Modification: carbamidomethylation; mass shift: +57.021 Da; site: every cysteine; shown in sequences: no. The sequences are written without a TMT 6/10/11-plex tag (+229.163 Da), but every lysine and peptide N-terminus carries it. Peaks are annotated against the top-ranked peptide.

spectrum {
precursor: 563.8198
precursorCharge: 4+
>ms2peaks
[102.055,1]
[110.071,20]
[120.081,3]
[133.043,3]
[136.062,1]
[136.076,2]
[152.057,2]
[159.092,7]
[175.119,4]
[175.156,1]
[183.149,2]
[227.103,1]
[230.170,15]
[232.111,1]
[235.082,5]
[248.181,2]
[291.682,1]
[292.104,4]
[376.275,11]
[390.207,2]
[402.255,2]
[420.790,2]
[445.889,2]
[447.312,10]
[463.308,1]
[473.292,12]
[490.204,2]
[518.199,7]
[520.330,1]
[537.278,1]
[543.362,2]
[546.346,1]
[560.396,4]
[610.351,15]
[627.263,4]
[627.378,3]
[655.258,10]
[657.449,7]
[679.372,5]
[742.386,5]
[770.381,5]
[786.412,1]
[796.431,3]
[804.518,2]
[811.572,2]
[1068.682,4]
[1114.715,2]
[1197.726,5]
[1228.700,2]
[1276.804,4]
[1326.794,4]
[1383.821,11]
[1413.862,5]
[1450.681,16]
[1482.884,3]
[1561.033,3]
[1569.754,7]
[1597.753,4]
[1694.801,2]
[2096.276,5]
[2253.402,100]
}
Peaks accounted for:
110.071  imm H
133.043  imm C(cam)
175.119  y1+
230.170  whole tag
402.255  b2+
473.292  b3+
543.362  y5+
610.351  b4+
742.386  a5+
770.381  b5+
1114.715  y8+
1326.794  y10+
1383.821  y11+
1482.884  y12+
Hits:
1. TAAHCVGPDVKDLAALR	very high
PTMs: only the fixed ones
Cleavages seen: 9 of 16
Cleavage: one end was not made by the enzyme

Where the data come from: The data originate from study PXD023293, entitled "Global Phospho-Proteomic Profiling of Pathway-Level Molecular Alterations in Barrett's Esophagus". This one is from Homo sapiens. Conditions of this sample: material: esophageal biopsy; multiplexed: Barrett's esophagus, paired adjacent normal and non-Barrett's control biopsies. Enzyme: trypsin. Mass spectrometer used: Q Exactive HF-X. The software merged each recognised isotope cluster into one peak at charge 1.